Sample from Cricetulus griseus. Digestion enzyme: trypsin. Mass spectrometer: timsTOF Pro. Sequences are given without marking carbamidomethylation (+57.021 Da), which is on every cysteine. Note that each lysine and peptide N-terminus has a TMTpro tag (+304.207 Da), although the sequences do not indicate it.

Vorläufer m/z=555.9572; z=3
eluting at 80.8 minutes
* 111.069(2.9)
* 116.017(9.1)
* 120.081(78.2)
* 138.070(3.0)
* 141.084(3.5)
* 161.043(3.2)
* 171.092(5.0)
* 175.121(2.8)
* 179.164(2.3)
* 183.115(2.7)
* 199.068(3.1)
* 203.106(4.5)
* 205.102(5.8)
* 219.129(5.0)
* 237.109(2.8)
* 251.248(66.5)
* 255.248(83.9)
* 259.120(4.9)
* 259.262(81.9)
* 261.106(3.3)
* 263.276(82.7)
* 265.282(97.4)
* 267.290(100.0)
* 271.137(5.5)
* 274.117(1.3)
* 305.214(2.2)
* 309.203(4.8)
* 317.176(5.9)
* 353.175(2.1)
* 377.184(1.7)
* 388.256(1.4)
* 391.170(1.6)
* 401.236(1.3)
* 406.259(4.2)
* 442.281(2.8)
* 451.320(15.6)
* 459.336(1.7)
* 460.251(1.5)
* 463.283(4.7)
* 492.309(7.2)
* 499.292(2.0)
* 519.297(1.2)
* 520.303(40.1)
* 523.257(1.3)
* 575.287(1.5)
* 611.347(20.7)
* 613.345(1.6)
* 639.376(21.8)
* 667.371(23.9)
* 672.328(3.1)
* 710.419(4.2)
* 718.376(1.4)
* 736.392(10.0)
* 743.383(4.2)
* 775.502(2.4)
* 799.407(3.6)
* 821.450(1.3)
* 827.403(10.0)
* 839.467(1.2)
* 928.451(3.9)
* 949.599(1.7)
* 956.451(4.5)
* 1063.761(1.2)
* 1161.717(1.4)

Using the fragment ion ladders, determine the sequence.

The uncharged mass of the precursor at m/z 555.9572 (3+) is 1664.850 Da.

y series | from C-terminus | start H2O + H+ (19.018):
y1 451.320: +432.302 = K(+304.21)
y2 611.347: +160.027 = C(+57.02)
y3 710.419: +99.072 = V
y4 839.467: +129.048 = E
From the last y ion up to MH+: 826.39 = unidentified residues

b ions: N-terminus first, starting mass one proton (1.007):
b1 406.259: +405.252 = T with the terminal +304.21
b2 463.283: +57.024 = G
b3 520.303: +57.020 = G
b4 667.371: +147.068 = F
b5 827.403: +160.032 = C(+57.02)
b6 956.451: +129.048 = E
Remaining mass between the last b ion and MH+ - H2O: 691.40 = unidentified residues

Peptide matched to the spectrum: TGGFCEVCK, computed mass 1664.851 Da.

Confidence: near certain
Ions assigned: y1 at 451.320; y2 at 611.347; y3 at 710.419; y4 at 839.467; b1 at 406.259; b2 at 463.283; b3 at 520.303; b4 at 667.371; b5 at 827.403; b6 at 956.451; y4-H2O at 821.450; a3 at 492.309; a4 at 639.376; a5 at 799.407; a6 at 928.451; imm. F at 120.081; tag ion at 305.214